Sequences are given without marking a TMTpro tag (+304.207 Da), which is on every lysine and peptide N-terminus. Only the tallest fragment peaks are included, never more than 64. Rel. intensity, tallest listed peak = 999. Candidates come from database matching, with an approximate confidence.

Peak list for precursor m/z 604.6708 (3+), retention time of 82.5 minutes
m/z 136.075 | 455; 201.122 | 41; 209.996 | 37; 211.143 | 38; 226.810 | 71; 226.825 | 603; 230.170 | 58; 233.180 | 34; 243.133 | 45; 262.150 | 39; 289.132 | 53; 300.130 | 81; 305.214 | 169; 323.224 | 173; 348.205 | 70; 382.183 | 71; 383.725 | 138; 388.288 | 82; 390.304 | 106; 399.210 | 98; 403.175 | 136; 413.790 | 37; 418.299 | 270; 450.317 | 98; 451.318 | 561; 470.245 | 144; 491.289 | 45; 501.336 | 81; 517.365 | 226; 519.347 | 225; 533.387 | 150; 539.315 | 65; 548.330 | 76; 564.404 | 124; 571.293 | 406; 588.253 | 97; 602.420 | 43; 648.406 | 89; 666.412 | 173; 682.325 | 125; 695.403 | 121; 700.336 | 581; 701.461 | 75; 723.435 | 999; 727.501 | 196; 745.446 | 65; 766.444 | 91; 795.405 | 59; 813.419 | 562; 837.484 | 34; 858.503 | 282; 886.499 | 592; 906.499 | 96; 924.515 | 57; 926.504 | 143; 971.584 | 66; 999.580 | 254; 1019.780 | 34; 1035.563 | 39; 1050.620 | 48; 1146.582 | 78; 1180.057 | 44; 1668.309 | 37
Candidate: LTFGYLLETAHSR, 99%
PTMs: only the fixed ones | Formula: C77[13C]7H131N19[15N]2O23 | Calculated mass: 1810.9902 Da | Intensity explained: 61% | Bonds covered: 11 of 12 | Observed mass: 1810.991 Da
Peak annotations:
m/z 136.075 | 455 (imm(Y)); 201.122 | 41 (?); 209.996 | 37 (?); 211.143 | 38 (?); 226.810 | 71 (?); 226.825 | 603 (?); 230.170 | 58 (?); 233.180 | 34 (?); 243.133 | 45 (int. LE); 262.150 | 39 (y2+); 289.132 | 53 (?); 300.130 | 81 (?); 305.214 | 169 (tag ion); 323.224 | 173 (?); 348.205 | 70 (?); 382.183 | 71 (y3-NH3+); 383.725 | 138 (?); 388.288 | 82 (?); 390.304 | 106 (a1+); 399.210 | 98 (y3+); 403.175 | 136 (?); 413.790 | 37 (?); 418.299 | 270 (b1+); 450.317 | 98 (?); 451.318 | 561 (?); 470.245 | 144 (y4+); 491.289 | 45 (?); 501.336 | 81 (b2-H2O+); 517.365 | 226 (?); 519.347 | 225 (b2+); 533.387 | 150 (?); 539.315 | 65 (?); 548.330 | 76 (?); 564.404 | 124 (?); 571.293 | 406 (y5+); 588.253 | 97 (?); 602.420 | 43 (?); 648.406 | 89 (b3-H2O+); 666.412 | 173 (b3+); 682.325 | 125 (y6-H2O+); 695.403 | 121 (?); 700.336 | 581 (y6+); 701.461 | 75 (?); 723.435 | 999 (b4+); 727.501 | 196 (?); 745.446 | 65 (?); 766.444 | 91 (?); 795.405 | 59 (y7-H2O+); 813.419 | 562 (y7+); 837.484 | 34 (?); 858.503 | 282 (a5+); 886.499 | 592 (b5+); 906.499 | 96 (p++); 924.515 | 57 (?); 926.504 | 143 (y8+); 971.584 | 66 (a6+); 999.580 | 254 (b6+); 1019.780 | 34 (?); 1035.563 | 39 (?); 1050.620 | 48 (?); 1146.582 | 78 (y10+); 1180.057 | 44 (?); 1668.309 | 37 (?)

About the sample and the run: The proteins were cleaved with trypsin. Note that the instrument was Orbitrap Fusion Lumos.